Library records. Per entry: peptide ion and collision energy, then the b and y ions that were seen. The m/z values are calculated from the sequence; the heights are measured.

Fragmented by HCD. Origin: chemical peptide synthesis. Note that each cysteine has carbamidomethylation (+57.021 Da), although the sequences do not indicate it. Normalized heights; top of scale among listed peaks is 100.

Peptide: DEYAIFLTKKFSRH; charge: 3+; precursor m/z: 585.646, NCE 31
(156.08, 7%) "y1",
(245.08, 65%) "b2",
(399.21, 5%) "y3",
(401.74, 2%) "y6++",
(408.14, 17%) "b3",
(452.26, 8%) "y7++",
(479.18, 9%) "b4",
(508.80, 13%) "y8++",
(546.28, 14%) "y4",
(582.34, 52%) "y9++",
(638.88, 53%) "y10++",
(674.40, 94%) "y11++",
(755.93, 100%) "y12++",
(802.47, 7%) "y6",
(903.52, 12%) "y7",
(1016.60, 4%) "y8",
(1163.67, 4%) "y9"

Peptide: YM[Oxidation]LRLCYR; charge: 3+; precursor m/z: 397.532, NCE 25
(175.12, 2%) "y1",
(290.65, 2%) "b4++",
(311.11, 3%) "b2",
(338.18, 2%) "y2",
(384.20, 8%) "y5++",
(440.74, 100%) "y6++",
(498.21, 4%) "y3",
(514.26, 96%) "y7++",
(611.30, 5%) "y4"

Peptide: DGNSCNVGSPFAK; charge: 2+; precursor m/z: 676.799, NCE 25
(147.11, 15%) "y1",
(173.06, 5%) "b2",
(218.15, 16%) "y2",
(287.10, 13%) "b3",
(365.22, 5%) "y3",
(374.13, 15%) "b4",
(462.27, 63%) "y4",
(490.24, 3%) "y9++",
(533.75, 3%) "y10++",
(534.16, 4%) "b5",
(549.30, 16%) "y5",
(590.77, 4%) "y11++",
(606.32, 100%) "y6",
(648.20, 3%) "b6",
(705.39, 21%) "y7",
(747.27, 17%) "b7",
(804.29, 2%) "b8",
(819.44, 33%) "y8",
(891.33, 7%) "b9",
(979.47, 24%) "y9",
(1066.50, 20%) "y10"

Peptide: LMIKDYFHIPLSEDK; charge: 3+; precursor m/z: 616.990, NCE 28
(147.11, 8%) "y1",
(245.13, 34%) "b2",
(262.14, 22%) "y2",
(344.68, 11%) "y6++",
(358.22, 12%) "b3",
(391.18, 6%) "y3",
(401.22, 4%) "y7++",
(469.75, 4%) "y8++",
(478.21, 10%) "y4",
(486.31, 8%) "b4",
(524.77, 74%) "b8++",
(543.28, 79%) "y9++",
(581.31, 21%) "b9++",
(591.30, 35%) "y5",
(601.34, 10%) "b5",
(624.82, 4%) "y10++",
(682.33, 5%) "y11++",
(688.35, 100%) "y6",
(746.38, 11%) "y12++",
(764.40, 3%) "b6",
(794.42, 3%) "b13++",
(801.44, 41%) "y7",
(802.92, 18%) "y13++",
(851.93, 2%) "b14++",
(868.44, 4%) "y14++",
(911.47, 13%) "b7",
(938.49, 100%) "y8",
(1048.53, 9%) "b8",
(1085.56, 68%) "y9",
(1161.61, 4%) "b9"

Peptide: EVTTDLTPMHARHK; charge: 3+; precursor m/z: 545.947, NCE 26
(147.11, 4%) "y1",
(229.12, 15%) "b2",
(330.17, 3%) "b3",
(431.21, 3%) "b4",
(438.73, 25%) "y7++",
(489.26, 22%) "y8++",
(511.31, 1%) "y4",
(545.80, 77%) "y9++",
(603.31, 71%) "y10++",
(648.37, 2%) "y5",
(653.84, 62%) "y11++",
(704.36, 100%) "y12++",
(745.36, 1%) "b13++",
(753.90, 3%) "y13++",
(876.46, 11%) "y7",
(977.51, 2%) "y8"

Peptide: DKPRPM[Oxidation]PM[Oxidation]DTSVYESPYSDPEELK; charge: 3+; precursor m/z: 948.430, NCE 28
(147.11, 13%) "y1",
(244.13, 9%) "b2",
(260.20, 7%) "y2",
(497.28, 5%) "b4",
(539.26, 51%) "y9++",
(550.75, 7%) "b9++",
(582.77, 17%) "y10++",
(601.27, 17%) "b10++",
(615.33, 91%) "y5",
(644.79, 25%) "b11++",
(694.32, 46%) "b12++",
(730.36, 14%) "y6",
(741.37, 11%) "b6",
(775.85, 26%) "b13++",
(817.39, 20%) "y7",
(840.37, 38%) "b14++",
(883.89, 44%) "b15++",
(980.46, 15%) "y8",
(1077.51, 100%) "y9",
(1114.98, 14%) "b19++",
(1164.54, 52%) "y10",
(1293.58, 18%) "y11",
(1387.63, 6%) "b12",
(1456.65, 10%) "y12"

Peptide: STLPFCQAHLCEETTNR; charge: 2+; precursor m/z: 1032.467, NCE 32
(175.12, 3%) "y1",
(189.09, 7%) "b2",
(390.21, 3%) "y3",
(491.26, 7%) "y4",
(546.29, 2%) "b5",
(580.26, 3%) "y9++",
(620.30, 7%) "y5",
(749.34, 7%) "y6",
(759.82, 19%) "y12++",
(833.36, 10%) "y13++",
(881.89, 100%) "y14++",
(909.37, 32%) "y7",
(938.43, 12%) "y15++",
(1022.46, 33%) "y8",
(1042.48, 2%) "b9",
(1155.56, 3%) "b10",
(1159.52, 44%) "y9",
(1230.55, 26%) "y10",
(1358.61, 13%) "y11",
(1518.64, 10%) "y12",
(1665.71, 7%) "y13",
(1762.76, 18%) "y14"

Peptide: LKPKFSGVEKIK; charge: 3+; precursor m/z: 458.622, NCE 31
(147.11, 7%) "y1",
(242.19, 12%) "b2",
(260.20, 4%) "y2",
(337.22, 1%) "y6++",
(380.73, 1%) "y7++",
(388.29, 4%) "y3",
(454.27, 1%) "y8++",
(493.79, 5%) "b9++",
(517.33, 6%) "y4",
(518.31, 14%) "y9++",
(557.83, 12%) "b10++",
(566.84, 100%) "y10++",
(630.89, 8%) "y11++",
(673.42, 6%) "y6",
(760.46, 12%) "y7",
(907.52, 27%) "y8",
(986.57, 3%) "b9",
(1035.62, 3%) "y9"

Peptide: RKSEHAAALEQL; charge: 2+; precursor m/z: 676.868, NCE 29
(132.10, 4%) "y1",
(260.16, 19%) "y2",
(389.20, 10%) "y3",
(390.71, 10%) "b7++",
(426.23, 45%) "b8++",
(426.73, 11%) "y8++",
(482.77, 46%) "b9++",
(501.28, 7%) "b4",
(547.29, 86%) "b10++",
(573.32, 3%) "y5",
(611.32, 100%) "b11++",
(638.34, 8%) "b5",
(644.36, 17%) "y6",
(709.37, 16%) "b6",
(780.41, 20%) "b7",
(851.45, 24%) "b8",
(852.46, 12%) "y8",
(964.53, 32%) "b9",
(1093.57, 46%) "b10"

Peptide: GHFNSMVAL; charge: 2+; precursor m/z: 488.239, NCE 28
(132.10, 99%) "y1",
(195.09, 10%) "b2",
(203.14, 93%) "y2",
(337.64, 11%) "b6++",
(342.16, 9%) "b3",
(387.17, 6%) "b7++",
(456.20, 9%) "b4",
(543.23, 28%) "b5",
(674.27, 88%) "b6",
(773.34, 100%) "b7",
(844.38, 36%) "b8"

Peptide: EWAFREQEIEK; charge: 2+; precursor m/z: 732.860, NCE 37
(147.11, 59%) "y1",
(276.16, 37%) "y2",
(316.13, 15%) "b2",
(387.17, 9%) "b3",
(389.24, 14%) "y3",
(474.22, 3%) "b7++",
(518.28, 4%) "y4",
(538.74, 1%) "b8++",
(575.30, 3%) "y9++",
(646.34, 2%) "y5",
(668.34, 5%) "y10++",
(690.34, 22%) "b5",
(775.38, 4%) "y6",
(819.38, 11%) "b6",
(931.48, 6%) "y7",
(947.44, 26%) "b7",
(1076.48, 100%) "b8",
(1078.55, 10%) "y8",
(1149.59, 26%) "y9",
(1189.56, 16%) "b9",
(1318.61, 15%) "b10"

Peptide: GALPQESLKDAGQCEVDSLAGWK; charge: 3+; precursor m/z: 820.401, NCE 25
(147.11, 11%) "y1",
(242.15, 42%) "b3",
(390.21, 11%) "y3",
(461.25, 11%) "y4",
(582.77, 16%) "y10++",
(661.37, 16%) "y6",
(776.39, 32%) "y7",
(832.39, 5%) "y15++",
(875.46, 26%) "y8",
(888.93, 5%) "y16++",
(932.45, 21%) "y17++",
(996.97, 16%) "y18++",
(1004.50, 16%) "y9",
(1061.00, 16%) "y19++",
(1109.53, 100%) "y20++",
(1164.54, 21%) "y10",
(1167.60, 5%) "b12"